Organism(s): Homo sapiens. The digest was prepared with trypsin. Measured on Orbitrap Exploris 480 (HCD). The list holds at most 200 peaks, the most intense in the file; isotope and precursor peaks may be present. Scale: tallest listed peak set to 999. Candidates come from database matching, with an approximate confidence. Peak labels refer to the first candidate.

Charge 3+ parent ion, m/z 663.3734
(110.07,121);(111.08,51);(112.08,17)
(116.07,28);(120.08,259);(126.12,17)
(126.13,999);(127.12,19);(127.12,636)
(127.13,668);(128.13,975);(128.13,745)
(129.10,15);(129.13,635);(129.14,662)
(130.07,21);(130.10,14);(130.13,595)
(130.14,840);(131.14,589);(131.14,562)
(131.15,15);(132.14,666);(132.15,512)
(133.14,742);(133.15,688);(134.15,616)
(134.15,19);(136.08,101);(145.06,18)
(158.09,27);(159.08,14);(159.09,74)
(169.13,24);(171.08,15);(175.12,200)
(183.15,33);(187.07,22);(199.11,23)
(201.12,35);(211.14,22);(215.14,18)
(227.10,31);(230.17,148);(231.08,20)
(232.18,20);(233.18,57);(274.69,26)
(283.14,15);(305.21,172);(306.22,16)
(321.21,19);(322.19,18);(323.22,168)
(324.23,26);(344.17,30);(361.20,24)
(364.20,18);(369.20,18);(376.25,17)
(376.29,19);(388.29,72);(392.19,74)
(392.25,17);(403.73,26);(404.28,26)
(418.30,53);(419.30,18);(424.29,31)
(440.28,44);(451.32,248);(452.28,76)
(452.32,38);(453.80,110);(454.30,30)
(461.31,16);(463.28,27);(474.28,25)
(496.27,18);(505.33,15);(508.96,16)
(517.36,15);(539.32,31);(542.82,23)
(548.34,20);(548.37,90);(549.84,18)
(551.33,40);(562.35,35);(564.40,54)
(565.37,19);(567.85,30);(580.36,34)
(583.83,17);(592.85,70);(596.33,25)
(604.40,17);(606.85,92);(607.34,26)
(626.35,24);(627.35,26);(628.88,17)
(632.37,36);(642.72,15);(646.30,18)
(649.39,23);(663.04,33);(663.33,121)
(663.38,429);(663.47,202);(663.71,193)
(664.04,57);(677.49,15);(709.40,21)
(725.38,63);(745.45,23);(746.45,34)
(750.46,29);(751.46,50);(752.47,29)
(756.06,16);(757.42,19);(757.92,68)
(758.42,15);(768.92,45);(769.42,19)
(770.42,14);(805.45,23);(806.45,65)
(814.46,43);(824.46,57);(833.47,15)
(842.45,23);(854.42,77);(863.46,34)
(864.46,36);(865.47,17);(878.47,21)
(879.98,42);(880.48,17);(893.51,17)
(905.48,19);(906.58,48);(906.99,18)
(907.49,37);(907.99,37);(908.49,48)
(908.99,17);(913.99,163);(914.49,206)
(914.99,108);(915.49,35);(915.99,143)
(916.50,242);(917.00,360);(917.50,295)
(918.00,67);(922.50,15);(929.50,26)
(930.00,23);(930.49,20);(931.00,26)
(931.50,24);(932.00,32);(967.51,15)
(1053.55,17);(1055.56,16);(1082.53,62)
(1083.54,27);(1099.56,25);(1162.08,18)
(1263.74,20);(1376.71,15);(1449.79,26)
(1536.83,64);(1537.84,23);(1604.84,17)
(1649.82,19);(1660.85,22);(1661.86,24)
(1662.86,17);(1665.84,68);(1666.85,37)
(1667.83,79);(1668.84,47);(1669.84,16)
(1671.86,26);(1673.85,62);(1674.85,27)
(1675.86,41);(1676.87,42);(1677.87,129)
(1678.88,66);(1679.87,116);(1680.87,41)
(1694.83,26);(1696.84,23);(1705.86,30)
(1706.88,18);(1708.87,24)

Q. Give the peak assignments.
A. y1 +R (175.12), y2 +W (361.20), y3 +L (474.28), y4 +K[TMTpro] (906.58), y4^2 (453.80), y6^2 +LD (567.85), y7 +E (1263.74), y7^2 (632.37), y9 +GE (1449.79), y10 +S (1536.83), y10^2 (768.92), b1 +[TMTpro]-F (452.28), b2 +S (539.32), b3 +G (596.33), b4 +E (725.38), b5 +E (854.42), b6 +L (967.51), b7 +D (1082.53), b8^2 +K[TMTpro] (757.92), b9^2 +L (814.46), b10^2 +W (907.49), y1-NH3 (158.09), y2-NH3 (344.17), b9-H2O^2 (805.45), a1 (424.29), parent^3 (663.38), immonium F (120.08), immonium W (159.09), cleaved tag (305.21), reporter (126.12), reporter (126.13), reporter (127.12), reporter (127.12), reporter (127.13), reporter (128.13), reporter (128.13), reporter (129.13), reporter (129.14), reporter (130.13), reporter (130.14), reporter (131.14), reporter (131.14), reporter (131.15), reporter (132.14), reporter (132.15), reporter (133.14), reporter (133.15), reporter (134.15), reporter (134.15), cleaved tag M+1 (306.22), y4^2 M+1 (454.30), parent^3 M+1 (663.71), parent^3 M+2 (664.04), b8^2 M+1 (758.42), y10^2 M+1 (769.42), b10^2 M+1 (907.99), b10^2 M+2 (908.49), b10^2 M+3 (908.99), b7 M+1 (1083.54), y10 M+1 (1537.84)

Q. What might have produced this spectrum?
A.
1. [TMTpro]-FSGEELDK[TMTpro]LWR - very strong